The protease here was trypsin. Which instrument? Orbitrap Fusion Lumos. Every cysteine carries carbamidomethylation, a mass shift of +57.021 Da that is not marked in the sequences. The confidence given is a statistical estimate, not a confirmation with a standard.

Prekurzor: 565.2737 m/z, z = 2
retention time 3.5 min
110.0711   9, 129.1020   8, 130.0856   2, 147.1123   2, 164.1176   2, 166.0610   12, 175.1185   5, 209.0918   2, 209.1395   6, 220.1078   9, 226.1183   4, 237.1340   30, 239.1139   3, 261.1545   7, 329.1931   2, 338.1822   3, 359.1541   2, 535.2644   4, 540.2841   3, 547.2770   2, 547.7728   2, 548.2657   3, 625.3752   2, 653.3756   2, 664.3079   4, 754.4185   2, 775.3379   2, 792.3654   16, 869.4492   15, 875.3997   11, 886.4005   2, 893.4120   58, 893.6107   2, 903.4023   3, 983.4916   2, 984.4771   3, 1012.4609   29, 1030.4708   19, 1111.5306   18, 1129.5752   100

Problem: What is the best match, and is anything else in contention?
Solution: VHTQELCSR
Reliability: confident

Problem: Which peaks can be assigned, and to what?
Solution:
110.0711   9 imm. H, 129.1020   8 unknown, 130.0856   2 unknown, 147.1123   2 unknown, 164.1176   2 unknown, 166.0610   12 unknown, 175.1185   5 y1+, 209.0918   2 unknown, 209.1395   6 a2+, 220.1078   9 unknown, 226.1183   4 unknown, 237.1340   30 b2+, 239.1139   3 internal-HT, 261.1545   7 unknown, 329.1931   2 unknown, 338.1822   3 b3+, 359.1541   2 internal-TQE, 535.2644   4 y4+, 540.2841   3 unknown, 547.2770   2 unknown, 547.7728   2 unknown, 548.2657   3 unknown, 625.3752   2 unknown, 653.3756   2 unknown, 664.3079   4 y5+, 754.4185   2 unknown, 775.3379   2 y6-NH3+, 792.3654   16 y6+, 869.4492   15 unknown, 875.3997   11 y7-H2O+, 886.4005   2 unknown, 893.4120   58 y7+, 893.6107   2 unknown, 903.4023   3 unknown, 983.4916   2 unknown, 984.4771   3 unknown, 1012.4609   29 y8-H2O+, 1030.4708   19 y8+, 1111.5306   18 unknown, 1129.5752   100 unknown

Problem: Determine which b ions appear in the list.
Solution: b2 and b3.

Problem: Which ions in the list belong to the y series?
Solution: y1, y4, y5, y6, y7 and y8.

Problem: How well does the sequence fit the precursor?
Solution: The m/z calculates to 565.2746, so the error is -1.5 ppm.